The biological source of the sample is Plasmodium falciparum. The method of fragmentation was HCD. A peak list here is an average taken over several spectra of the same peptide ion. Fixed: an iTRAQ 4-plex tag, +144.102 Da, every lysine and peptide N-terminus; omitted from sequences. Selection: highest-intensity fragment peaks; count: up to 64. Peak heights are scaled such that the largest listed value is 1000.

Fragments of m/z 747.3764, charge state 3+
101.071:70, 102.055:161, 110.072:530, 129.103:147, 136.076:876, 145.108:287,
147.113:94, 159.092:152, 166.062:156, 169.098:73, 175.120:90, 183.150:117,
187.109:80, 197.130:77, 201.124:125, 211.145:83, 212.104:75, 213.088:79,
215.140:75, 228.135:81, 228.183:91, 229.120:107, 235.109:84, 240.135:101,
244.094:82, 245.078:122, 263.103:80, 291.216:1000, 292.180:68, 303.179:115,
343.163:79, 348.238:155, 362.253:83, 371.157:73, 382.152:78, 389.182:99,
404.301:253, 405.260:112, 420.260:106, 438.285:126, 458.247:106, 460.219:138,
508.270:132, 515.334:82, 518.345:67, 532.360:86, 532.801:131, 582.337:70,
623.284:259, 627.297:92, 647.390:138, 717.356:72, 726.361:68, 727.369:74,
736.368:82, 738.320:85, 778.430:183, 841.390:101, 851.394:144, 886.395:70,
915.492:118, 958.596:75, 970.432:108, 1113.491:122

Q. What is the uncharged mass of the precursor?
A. Taking the proton mass 1.00728 off the m/z and then multiplying by 3 gives 2239.107 Da.

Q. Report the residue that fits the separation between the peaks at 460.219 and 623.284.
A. The observed gap, 163.065, agrees with the residue mass of tyrosine (Y), 163.063.

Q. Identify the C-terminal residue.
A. Lysine, K.

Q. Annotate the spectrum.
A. 101.071: imm Q, 102.055: imm E, 110.072: imm H, 136.076: imm Y, 145.108: cleaved tag, 201.124: internal-ID-CO, 229.120: internal-ID, 235.109: internal-AY, 244.094: internal-DQ, 263.103: internal-DF, 291.216: y1, 389.182: b2, 404.301: y2, 458.247: y6++, 460.219: b3, 515.334: y3-NH3, 532.360: y3, 623.284: b4, 647.390: y4, 736.368: b5, 778.430: y5, 851.394: b6, 915.492: y6, 1113.491: b8

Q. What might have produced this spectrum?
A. EDAYIDFDVIHMDQLK, probability 99%

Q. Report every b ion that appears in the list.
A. b2, b3, b4, b5, b6 and b8.